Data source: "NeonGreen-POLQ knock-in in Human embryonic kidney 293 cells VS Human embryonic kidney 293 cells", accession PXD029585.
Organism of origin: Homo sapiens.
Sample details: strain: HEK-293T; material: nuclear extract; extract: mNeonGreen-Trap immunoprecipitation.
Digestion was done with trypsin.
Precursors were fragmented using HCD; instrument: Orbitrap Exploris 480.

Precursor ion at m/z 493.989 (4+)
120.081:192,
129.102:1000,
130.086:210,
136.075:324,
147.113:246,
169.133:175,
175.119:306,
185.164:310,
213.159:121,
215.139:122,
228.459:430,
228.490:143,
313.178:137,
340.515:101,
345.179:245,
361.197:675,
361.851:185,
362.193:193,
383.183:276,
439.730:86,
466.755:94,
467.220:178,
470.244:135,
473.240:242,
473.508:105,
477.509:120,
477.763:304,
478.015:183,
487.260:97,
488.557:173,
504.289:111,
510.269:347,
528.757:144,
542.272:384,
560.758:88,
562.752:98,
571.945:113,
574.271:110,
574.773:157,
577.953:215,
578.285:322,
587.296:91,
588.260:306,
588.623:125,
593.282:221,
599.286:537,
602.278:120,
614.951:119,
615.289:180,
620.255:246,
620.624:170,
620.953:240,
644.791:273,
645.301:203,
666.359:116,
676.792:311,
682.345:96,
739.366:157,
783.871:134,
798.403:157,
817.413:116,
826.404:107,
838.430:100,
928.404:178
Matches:
  IERPGEGSPM[+15.9949]VDNPM[+15.9949]RR	very likely
Modified residues: oxidation on M10 and oxidation on M15; Intensity explained: 16%; Protein: E3 ubiquitin-protein ligase UHRF1 (UHRF1, Q96T88); Location: 280-296; Measured neutral mass: 1971.927 Da; Stretches of unproven order: E2-S8, P9-D12, N13-R16
Explained peaks: 175.119 y1; 345.179 y5++; 574.271 y9++; 383.183 y9+++; 620.624 y16+++; 826.404 b8; 313.178 y5-CH4SO++; 542.272 y9-CH4SO++; 215.139 a2; 620.953 y16+++ iso1